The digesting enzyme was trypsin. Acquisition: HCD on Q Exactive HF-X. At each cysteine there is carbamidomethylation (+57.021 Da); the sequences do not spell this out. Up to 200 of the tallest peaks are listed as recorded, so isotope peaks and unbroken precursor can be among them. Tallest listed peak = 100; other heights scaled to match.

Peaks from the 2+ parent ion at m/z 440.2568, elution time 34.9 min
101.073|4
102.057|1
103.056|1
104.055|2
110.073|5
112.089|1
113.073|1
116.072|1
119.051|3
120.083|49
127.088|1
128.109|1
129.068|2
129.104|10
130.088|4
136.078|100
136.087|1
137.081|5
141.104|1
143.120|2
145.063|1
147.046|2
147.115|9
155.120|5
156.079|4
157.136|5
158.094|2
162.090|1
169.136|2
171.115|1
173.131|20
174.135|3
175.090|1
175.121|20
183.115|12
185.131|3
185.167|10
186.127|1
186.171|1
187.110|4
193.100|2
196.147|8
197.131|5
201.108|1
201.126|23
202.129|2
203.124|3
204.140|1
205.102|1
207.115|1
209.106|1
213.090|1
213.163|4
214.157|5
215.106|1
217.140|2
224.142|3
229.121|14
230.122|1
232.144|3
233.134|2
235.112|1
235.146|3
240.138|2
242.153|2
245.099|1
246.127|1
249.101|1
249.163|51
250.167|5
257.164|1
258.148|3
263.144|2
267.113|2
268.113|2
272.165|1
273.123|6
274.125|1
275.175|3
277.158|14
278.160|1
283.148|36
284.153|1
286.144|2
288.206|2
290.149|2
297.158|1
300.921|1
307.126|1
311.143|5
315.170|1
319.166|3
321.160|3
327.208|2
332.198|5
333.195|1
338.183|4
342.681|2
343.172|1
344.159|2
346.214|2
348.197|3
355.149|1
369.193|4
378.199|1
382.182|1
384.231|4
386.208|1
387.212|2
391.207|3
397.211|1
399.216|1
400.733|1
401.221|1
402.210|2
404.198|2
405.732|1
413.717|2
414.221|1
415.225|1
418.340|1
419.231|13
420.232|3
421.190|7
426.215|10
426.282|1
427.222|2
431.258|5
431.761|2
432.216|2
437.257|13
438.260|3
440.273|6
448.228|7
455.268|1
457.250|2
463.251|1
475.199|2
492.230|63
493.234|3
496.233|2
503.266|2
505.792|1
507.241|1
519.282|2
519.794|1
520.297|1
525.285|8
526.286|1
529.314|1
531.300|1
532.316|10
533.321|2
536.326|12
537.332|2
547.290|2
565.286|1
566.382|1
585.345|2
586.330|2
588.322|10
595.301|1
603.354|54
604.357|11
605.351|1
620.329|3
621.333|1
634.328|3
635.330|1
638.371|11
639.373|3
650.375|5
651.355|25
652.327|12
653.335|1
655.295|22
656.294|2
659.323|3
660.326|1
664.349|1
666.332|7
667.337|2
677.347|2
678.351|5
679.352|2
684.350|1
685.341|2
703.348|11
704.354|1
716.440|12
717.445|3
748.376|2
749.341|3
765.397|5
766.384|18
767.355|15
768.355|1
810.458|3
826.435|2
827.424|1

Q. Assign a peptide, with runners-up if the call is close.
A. YLALSGQK (prob. 99%)

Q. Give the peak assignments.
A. y1+ 147.115, y2+ 275.175, y3+ 332.198, y4+ 419.231, y5+ 532.316, y6+ 603.354, y7+ 716.440, b2+ 277.158, b3+ 348.197, y1-H2O+ 129.104, y1-NH3+ 130.088, y2-H2O+ 257.164, y2-NH3+ 258.148, y3-NH3+ 315.170, y4-H2O+ 401.221, y6-H2O+ 585.345, y6-NH3+ 586.330, a2+ 249.163, internal-ALS 272.165, internal-SGQ 273.123, internal-LSGQ 386.208, imm Q 101.073, imm Y 136.078, imm Y isotope 137.081, a2+ isotope 250.167, internal-SGQ isotope 274.125, b2+ isotope 278.160, y4+ isotope 420.232, y5+ isotope 533.321, y6+ isotope 604.357, y7+ isotope 717.445
Probable co-eluting peptide: LDNVVYR (2+, m/z 439.75): y1+ 175.121, b2+ 229.121, y3+ 437.257, y4+ 536.326, y5+ 650.375, y6+ 765.397